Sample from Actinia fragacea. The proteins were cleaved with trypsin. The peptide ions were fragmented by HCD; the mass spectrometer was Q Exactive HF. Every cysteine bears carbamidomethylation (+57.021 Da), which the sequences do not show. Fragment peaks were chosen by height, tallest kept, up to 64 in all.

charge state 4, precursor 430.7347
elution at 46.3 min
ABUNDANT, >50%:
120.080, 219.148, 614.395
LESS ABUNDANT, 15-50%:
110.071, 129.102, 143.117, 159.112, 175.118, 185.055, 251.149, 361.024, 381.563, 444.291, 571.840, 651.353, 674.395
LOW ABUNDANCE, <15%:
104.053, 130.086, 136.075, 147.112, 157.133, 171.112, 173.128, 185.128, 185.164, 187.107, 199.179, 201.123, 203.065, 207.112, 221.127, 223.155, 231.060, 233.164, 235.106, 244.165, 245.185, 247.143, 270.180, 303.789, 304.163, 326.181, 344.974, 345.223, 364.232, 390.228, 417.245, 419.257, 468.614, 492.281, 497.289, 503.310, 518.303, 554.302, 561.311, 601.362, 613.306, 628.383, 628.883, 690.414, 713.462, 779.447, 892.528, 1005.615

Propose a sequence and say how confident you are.
1) DDSFLHLIKPHLER (confidence 99%)

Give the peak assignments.
110.071 immonium H, 120.080 immonium F, 175.118 y_1, 203.065 a_2, 231.060 b_2, 304.163 y_2, 326.181 y_5^2, 364.232 internal LHL, 381.563 y_9^3, 390.228 y_6^2, 417.245 y_3, 419.257 y_10^3, 497.289 y_12^3, 503.310 y_8^2, 554.302 y_4, 571.840 y_9^2, 628.383 y_10^2, 628.883 y_10^2+i, 651.353 y_5, 779.447 y_6, 892.528 y_7, 1005.615 y_8

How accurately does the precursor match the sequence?
theoretical_mz=430.7349; error=-0.4 ppm.

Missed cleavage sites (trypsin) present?
No missed sites.

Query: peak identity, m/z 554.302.
Assignment for m/z 554.302: y_4, i.e. the last 4 residues (HLER), charge 1+.

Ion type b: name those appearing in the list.
b2.